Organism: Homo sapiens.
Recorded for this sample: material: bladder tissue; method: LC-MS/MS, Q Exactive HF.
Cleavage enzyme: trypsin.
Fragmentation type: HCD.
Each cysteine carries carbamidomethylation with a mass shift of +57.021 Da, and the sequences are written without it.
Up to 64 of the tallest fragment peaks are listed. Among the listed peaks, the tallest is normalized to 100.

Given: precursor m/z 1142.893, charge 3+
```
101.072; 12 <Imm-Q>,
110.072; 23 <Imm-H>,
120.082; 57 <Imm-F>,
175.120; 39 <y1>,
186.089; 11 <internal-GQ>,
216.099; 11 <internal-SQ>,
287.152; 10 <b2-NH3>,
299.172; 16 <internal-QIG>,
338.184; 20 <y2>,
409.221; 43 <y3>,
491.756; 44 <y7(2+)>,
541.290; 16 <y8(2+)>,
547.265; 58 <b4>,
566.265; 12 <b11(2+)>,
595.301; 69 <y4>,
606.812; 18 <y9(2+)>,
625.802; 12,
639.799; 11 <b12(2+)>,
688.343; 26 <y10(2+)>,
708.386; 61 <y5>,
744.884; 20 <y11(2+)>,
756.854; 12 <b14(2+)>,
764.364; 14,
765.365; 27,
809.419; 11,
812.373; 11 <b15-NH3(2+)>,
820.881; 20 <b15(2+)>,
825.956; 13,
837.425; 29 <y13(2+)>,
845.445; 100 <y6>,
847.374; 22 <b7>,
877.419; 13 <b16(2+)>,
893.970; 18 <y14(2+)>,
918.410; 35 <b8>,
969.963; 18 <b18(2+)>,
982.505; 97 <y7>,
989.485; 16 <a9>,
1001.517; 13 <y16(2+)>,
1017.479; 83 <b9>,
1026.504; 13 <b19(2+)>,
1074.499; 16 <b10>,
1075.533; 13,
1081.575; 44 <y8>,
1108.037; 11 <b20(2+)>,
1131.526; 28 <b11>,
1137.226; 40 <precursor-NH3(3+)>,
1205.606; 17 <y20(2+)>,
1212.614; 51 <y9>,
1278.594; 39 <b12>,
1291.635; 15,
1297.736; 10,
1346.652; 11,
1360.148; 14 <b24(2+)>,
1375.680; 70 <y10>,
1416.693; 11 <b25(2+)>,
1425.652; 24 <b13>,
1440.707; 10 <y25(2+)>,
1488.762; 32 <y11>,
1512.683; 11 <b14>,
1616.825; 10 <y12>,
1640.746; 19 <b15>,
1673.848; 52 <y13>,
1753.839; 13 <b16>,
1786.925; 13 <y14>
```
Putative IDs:
  FRQDGNEAVGGFFSQIGQLYMVHHLWAYR 99%
Explained intensity: 93% | Backbone bonds with an ion: 23 of 28 | Protein match: Protein NipSnap homolog 2 (NIPSNAP2, O75323)